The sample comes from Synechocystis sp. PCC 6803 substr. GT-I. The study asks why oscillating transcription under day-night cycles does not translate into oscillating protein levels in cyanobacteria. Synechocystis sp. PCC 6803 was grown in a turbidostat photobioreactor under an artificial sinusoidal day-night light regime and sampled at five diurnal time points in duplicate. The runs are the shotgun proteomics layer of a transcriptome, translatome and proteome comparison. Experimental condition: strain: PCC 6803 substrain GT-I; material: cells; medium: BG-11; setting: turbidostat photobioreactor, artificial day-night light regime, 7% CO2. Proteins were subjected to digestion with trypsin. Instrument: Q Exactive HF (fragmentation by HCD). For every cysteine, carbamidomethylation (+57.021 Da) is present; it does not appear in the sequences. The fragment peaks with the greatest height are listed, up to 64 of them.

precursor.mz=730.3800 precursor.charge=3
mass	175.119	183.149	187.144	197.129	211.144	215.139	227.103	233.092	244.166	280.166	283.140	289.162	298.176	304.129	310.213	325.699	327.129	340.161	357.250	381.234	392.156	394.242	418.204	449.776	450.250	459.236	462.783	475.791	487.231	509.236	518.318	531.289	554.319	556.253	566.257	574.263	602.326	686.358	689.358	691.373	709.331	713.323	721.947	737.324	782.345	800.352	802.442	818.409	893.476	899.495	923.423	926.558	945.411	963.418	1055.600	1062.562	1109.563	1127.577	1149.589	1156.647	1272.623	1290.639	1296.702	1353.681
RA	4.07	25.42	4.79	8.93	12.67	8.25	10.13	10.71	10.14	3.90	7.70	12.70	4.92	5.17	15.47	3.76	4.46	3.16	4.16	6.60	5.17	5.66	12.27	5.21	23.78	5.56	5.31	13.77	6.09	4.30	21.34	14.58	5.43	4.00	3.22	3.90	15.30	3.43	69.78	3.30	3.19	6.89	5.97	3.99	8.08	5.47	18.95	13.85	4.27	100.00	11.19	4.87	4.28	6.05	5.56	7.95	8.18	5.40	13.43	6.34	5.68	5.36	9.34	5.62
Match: LTIPEPGQGFSYPISALEGGR, almost certain, 99%
PTMs: none
Chemical formula: C99H153N25O31
Calculated monoisotopic mass: 2188.1164 Da
Mass error: +0.8 ppm
Backbone bonds with an ion: 14 of 20
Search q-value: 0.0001
Protein: Slr1263 protein (slr1263, P73803)
Residues: 307-327
Organism: Synechocystis sp.
Neutral mass: 2188.118 Da
Order not fixed by the main ion series: L1-T2, I3-E5, P6-Q8
Labelled peaks: 175.119 = y1, 289.162 = y3, 418.204 = y4, 531.289 = y5, 602.326 = y6, 689.358 = y7, 802.442 = y8, 899.495 = y9, 450.250 = y9^2+, 1062.562 = y10, 1149.589 = y11, 1353.681 = y13, 818.409 = y16^2+, 215.139 = b2, 554.319 = b5, 893.476 = b9, 1127.577 = b11, 1290.639 = b12, 197.129 = b2-18, 310.213 = b3-18, 1109.563 = b11-18, 1272.623 = b12-18, 187.144 = a2, 183.149 = int IP-28, 211.144 = int IP, 227.103 = int PE, 280.166 = int PIS-18, 283.140 = int PGQ, 298.176 = int PIS, 340.161 = int PGQG, 487.231 = int PGQGF, 509.236 = int PEPGQ, 566.257 = int PEPGQG, 574.263 = int PGQGFS